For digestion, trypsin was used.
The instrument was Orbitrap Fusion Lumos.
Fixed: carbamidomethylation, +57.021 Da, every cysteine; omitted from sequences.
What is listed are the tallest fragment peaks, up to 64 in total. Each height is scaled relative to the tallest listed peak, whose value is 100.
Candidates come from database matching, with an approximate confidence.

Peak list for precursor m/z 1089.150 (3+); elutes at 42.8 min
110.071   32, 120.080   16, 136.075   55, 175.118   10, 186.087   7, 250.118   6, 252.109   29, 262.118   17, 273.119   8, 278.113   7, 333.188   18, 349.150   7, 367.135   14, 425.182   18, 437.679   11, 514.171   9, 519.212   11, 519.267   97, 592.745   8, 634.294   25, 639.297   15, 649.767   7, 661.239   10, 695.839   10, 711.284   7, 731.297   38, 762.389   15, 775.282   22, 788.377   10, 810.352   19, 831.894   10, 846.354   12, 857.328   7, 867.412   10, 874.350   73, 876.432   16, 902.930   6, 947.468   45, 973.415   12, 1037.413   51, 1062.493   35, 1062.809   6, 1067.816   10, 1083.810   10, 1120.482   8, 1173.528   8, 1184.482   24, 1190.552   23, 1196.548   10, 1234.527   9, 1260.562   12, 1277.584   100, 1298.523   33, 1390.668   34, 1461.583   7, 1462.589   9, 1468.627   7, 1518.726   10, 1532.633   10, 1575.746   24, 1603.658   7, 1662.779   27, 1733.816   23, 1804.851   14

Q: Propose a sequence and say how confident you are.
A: HNDM[Oxidation]FNVYFNYAASGQISQDANKDWGTR (prob. 0.99)

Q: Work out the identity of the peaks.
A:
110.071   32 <imm(H)>, 120.080   16 <imm(F)>, 136.075   55 <imm(Y)>, 175.118   10 <y(1)>, 186.087   7 <internal-GQ>, 250.118   6 <internal-NY-CO>, 252.109   29 <b(2)>, 262.118   17 <internal-FN>, 273.119   8 <internal-SGQ>, 278.113   7 <internal-NY>, 333.188   18 <y(3)>, 349.150   7 <internal-NYA>, 367.135   14 <b(3)>, 425.182   18 <internal-YFN>, 437.679   11 <b(7)++>, 514.171   9 <b(4)>, 519.212   11 <b(8)++>, 519.267   97 <y(4)>, 592.745   8 <b(9)++>, 634.294   25 <y(5)>, 639.297   15 <y(11)++>, 649.767   7 <b(10)++>, 661.239   10 <b(5)>, 695.839   10 <y(12)++>, 711.284   7 <b(6)-CH4SO>, 731.297   38 <b(11)++>, 762.389   15 <y(6)>, 775.282   22 <b(6)>, 788.377   10 <y(14)++>, 810.352   19 <b(7)-CH4SO>, 831.894   10 <y(15)++>, 846.354   12 <a(7)>, 857.328   7 <b(7)-NH3>, 867.412   10 <y(16)++>, 874.350   73 <b(7)>, 876.432   16 <y(7)>, 902.930   6 <y(17)++>, 947.468   45 <y(8)>, 973.415   12 <b(8)-CH4SO>, 1037.413   51 <b(8)>, 1062.493   35 <y(9)>, 1062.809   6 <n/a>, 1067.816   10 <prec-CH4SO+++>, 1083.810   10 <n/a>, 1120.482   8 <b(9)-CH4SO>, 1173.528   8 <y(10)-NH3>, 1184.482   24 <b(9)>, 1190.552   23 <y(10)>, 1196.548   10 <y(21)++>, 1234.527   9 <b(10)-CH4SO>, 1260.562   12 <y(11)-NH3>, 1277.584   100 <y(11)>, 1298.523   33 <b(10)>, 1390.668   34 <y(12)>, 1461.583   7 <b(11)>, 1462.589   9 <b(11) iso1>, 1468.627   7 <b(12)-CH4SO>, 1518.726   10 <y(13)>, 1532.633   10 <b(12)>, 1575.746   24 <y(14)>, 1603.658   7 <b(13)>, 1662.779   27 <y(15)>, 1733.816   23 <y(16)>, 1804.851   14 <y(17)>

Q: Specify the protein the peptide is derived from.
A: Porin (CTI16_01065, A0AAJ3V9F5), residues 45 to 72; number of other genes with the same peptide: 13.

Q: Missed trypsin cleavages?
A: 1: after K23.

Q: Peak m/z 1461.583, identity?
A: m/z 1461.583 represents b(11), namely the first 11 residues (HNDMFNVYFNY), charge 1+.

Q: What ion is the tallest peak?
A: m/z 1277.584 corresponds to y(11), i.e. the last 11 residues (SQDANKDWGTR), charge 1+.